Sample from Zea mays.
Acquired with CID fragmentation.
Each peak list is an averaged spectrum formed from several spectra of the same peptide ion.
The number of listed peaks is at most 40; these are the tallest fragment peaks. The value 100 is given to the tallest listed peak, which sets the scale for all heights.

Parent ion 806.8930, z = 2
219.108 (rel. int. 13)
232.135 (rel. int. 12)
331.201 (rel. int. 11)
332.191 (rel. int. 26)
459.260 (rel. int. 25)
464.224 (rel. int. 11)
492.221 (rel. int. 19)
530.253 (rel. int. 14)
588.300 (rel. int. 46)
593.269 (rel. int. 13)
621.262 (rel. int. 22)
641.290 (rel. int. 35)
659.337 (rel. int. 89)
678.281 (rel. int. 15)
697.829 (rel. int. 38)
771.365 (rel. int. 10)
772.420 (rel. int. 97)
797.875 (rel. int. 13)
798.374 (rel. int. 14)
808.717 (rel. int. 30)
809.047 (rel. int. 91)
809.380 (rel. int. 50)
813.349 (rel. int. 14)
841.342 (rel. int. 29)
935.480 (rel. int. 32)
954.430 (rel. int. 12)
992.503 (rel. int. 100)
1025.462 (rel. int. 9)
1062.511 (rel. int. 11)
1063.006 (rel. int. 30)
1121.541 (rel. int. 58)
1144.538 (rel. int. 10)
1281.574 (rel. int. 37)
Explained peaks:
m/z 232.135: y2 +GR
m/z 331.201: y3 +V
m/z 459.260: y4 +Q
m/z 588.300: y5 +E
m/z 659.337: y6 +A
m/z 772.420: y7 +L
m/z 935.480: y8 +Y
m/z 992.503: y9 +G
m/z 1121.541: y10 +E
m/z 1281.574: y11 +C(+57.02)
m/z 641.290: y11++
m/z 697.829: y12++ +L
m/z 771.365: y13++ +F
m/z 219.108: b2 +AF
m/z 332.191: b3 +L
m/z 492.221: b4 +C(+57.02)
m/z 621.262: b5 +E
m/z 678.281: b6 +G
m/z 841.342: b7 +Y
m/z 954.430: b8 +L
m/z 1025.462: b9 +A
m/z 464.224: a4
m/z 593.269: a5
m/z 813.349: a7
m/z 797.875: parent-H2O++
m/z 798.374: parent-NH3++
Best match: AFLC(+57.02)EGYLAEQVGR
Probability: 0.99
Other possibilities: none in contention
Molecular formula: C71H109N19O22S | Matched intensity: 77% | Cleavages seen: 12 of 13